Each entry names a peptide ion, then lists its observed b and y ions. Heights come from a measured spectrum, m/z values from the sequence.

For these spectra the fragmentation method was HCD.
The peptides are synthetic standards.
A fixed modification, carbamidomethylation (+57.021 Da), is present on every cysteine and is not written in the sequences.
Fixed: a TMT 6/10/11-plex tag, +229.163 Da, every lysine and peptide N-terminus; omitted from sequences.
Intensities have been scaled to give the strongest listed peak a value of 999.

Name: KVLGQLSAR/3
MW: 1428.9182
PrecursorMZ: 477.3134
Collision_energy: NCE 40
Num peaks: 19
175.119 999 y1
246.156 50 y2
294.218 360 b1^2
333.188 80 y3
343.752 300 b2^2
400.294 240 b3^2
428.805 340 b4^2
446.272 80 y4
492.834 899 b5^2
549.376 210 b6^2
574.331 50 y5
587.428 50 b1
592.892 120 b7^2
628.411 110 b8^2
631.352 330 y6
744.436 290 y7
843.505 260 y8
856.602 40 b4
984.661 50 b5

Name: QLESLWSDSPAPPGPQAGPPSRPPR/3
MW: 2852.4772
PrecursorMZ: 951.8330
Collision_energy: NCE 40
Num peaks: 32
175.119 320 y1
272.172 80 y2
358.229 749 b1
369.224 480 y3
403.735 40 y7^2
432.246 50 y8^2
467.764 50 y9^2
471.313 380 b2
525.326 50 y4
580.320 90 y11^2
600.355 639 b3
608.831 90 y12^2
657.357 260 y13^2
687.387 999 b4
705.884 400 y14^2
741.402 40 y15^2
789.929 50 y16^2
800.472 989 b5
806.463 130 y7
833.445 310 y17^2
863.485 110 y8
934.522 90 y9
986.551 250 b6
1073.583 110 b7
1159.633 90 y11
1188.610 400 b8
1216.655 100 y12
1248.635 50 y24^2
1275.642 200 b9
1313.707 180 y13
1410.760 80 y14
1443.732 50 b11

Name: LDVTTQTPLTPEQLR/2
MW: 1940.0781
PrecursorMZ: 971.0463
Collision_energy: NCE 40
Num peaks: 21
175.119 250 y1
288.203 40 y2
343.254 200 b1
416.262 150 y3
458.281 999 b2
557.350 210 b3
642.357 180 y5
658.397 170 b4
743.405 40 y6
759.445 100 b5
856.489 20 y7
887.504 130 b6
953.541 180 y8
988.551 80 b7
1054.589 50 y9
1182.648 30 y10
1198.688 10 b9
1283.695 40 y11
1384.743 50 y12
1483.812 60 y13
1598.838 20 y14

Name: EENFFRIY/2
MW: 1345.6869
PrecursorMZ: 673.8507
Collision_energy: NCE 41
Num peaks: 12
182.081 120 y1
359.213 250 b1
451.266 60 y3
488.255 230 b2
526.772 230 b6^2
598.335 50 y4
602.298 999 b3
745.403 80 y5
749.367 779 b4
859.446 230 y6
896.435 300 b5
988.489 210 y7

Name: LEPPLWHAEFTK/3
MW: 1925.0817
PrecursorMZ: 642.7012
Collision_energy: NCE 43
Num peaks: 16
343.254 290 b1
376.276 270 y1
472.297 999 b2
477.323 240 y2
481.269 50 y6^2
551.816 30 b7^2
569.350 290 b3
587.335 10 b8^2
624.392 190 y3
666.402 30 b4
727.903 20 y10^2
753.434 180 y4
779.486 320 b5
824.472 220 y5
961.530 50 y6
965.566 90 b6

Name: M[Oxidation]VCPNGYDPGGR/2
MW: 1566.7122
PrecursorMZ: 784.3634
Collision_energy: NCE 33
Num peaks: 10
175.119 20 y1
377.206 30 b1
386.215 999 y4
476.274 20 b2
636.305 30 b3
721.326 10 y7
932.422 20 y9
1092.453 10 y10
1182.512 90 b8
1191.521 10 y11

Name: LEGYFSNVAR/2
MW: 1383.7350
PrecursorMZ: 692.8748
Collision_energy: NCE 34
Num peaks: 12
175.119 60 y1
343.254 30 b1
472.297 30 b2
692.382 120 b4
693.368 999 y6
839.450 20 b5
913.453 30 y8
926.482 10 b6
1040.525 30 b7
1042.495 30 y9
1139.593 10 b8
1210.631 10 b9

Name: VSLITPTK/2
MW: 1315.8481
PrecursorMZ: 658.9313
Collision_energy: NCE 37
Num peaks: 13
329.239 689 b1
376.276 769 y1
416.271 500 b2
477.323 80 y2
529.355 629 b3
574.376 999 y3
642.439 470 b4
675.424 679 y4
743.486 380 b5
788.508 230 y5
901.592 110 y6
941.587 50 b7
988.624 320 y7

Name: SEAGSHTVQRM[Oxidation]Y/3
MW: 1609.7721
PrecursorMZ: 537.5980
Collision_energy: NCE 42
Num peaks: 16
182.081 60 y1
317.202 100 b1
399.701 140 b6^2
446.245 430 b2
450.225 180 b7^2
485.218 10 y3
499.759 30 b8^2
517.282 320 b3
563.788 50 b9^2
574.303 819 b4
613.276 60 y4
661.335 999 b5
712.345 60 y5
715.356 20 b11^2
798.394 40 b6
813.392 70 y6

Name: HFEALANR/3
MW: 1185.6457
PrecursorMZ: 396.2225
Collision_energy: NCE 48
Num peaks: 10
175.119 330 y1
184.118 120 b1^2
257.652 10 b2^2
289.162 60 y2
360.199 210 y3
367.229 999 b1
473.283 80 y4
514.298 80 b2
544.320 70 y5
643.340 40 b3

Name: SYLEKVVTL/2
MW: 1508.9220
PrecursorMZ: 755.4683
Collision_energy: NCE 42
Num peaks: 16
132.102 40 y1
233.150 70 y2
317.202 569 b1
480.266 589 b2
540.329 999 b5^2
589.863 619 b6^2
593.350 420 b3
639.397 270 b7^2
689.921 50 b8^2
722.392 589 b4
788.544 110 y5
917.587 80 y6
1030.671 40 y7
1079.650 30 b5
1178.719 30 b6
1193.734 30 y8

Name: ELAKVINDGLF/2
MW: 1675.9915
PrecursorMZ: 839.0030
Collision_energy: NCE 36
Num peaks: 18
166.086 30 y1
279.170 20 y2
359.213 160 b1
472.297 100 b2
500.334 280 b5^2
543.334 90 b3
556.876 190 b6^2
613.897 330 b7^2
671.411 999 b8^2
699.922 190 b9^2
756.464 110 b10^2
900.592 110 b4
999.660 80 b5
1112.744 60 b6
1134.672 30 y8
1205.709 30 y9
1226.787 40 b7
1318.793 40 y10